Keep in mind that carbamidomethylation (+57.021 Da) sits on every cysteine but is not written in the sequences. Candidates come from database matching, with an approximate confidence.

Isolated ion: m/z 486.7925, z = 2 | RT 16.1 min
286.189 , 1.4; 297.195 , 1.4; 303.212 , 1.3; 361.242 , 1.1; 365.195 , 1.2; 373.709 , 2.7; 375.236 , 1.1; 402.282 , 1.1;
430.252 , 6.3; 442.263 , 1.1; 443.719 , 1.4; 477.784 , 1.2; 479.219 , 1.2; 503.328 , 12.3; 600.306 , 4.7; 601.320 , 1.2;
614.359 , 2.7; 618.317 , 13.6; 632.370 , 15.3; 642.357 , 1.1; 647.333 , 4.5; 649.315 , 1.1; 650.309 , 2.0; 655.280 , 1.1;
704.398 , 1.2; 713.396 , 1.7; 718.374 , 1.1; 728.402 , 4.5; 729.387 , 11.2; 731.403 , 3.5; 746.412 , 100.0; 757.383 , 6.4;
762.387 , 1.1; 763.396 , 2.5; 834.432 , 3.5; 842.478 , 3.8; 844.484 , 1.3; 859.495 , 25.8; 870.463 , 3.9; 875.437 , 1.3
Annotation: 303.212 -> y2 | 503.328 -> y4 | 632.370 -> y5 | 746.412 -> y6 | 373.709 -> y6²⁺ | 859.495 -> y7 | 430.252 -> y7²⁺ | 286.189 -> y2-NH3 | 614.359 -> y5-H2O | 728.402 -> y6-H2O | 729.387 -> y6-NH3 | 365.195 -> y6-NH3²⁺ | 477.784 -> parent-H2O²⁺
Rank 1: LINELSKR
Confidence: 0.50
Alternative assignments: IINEISKR, 0.50
I/L variants: identical fragment masses.
Precursor neutral mass: 971.570 Da

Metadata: Organism: Flavobacterium sp. F52. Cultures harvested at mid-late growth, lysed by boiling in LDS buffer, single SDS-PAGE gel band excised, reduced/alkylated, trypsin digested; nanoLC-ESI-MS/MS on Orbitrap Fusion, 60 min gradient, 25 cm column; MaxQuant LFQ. Sample conditions: strain: DSM2064 (UW101); material: whole cells; medium: minimal A medium with xyloglucan. Digestion of the proteins employed trypsin. MS instrument: Orbitrap Fusion.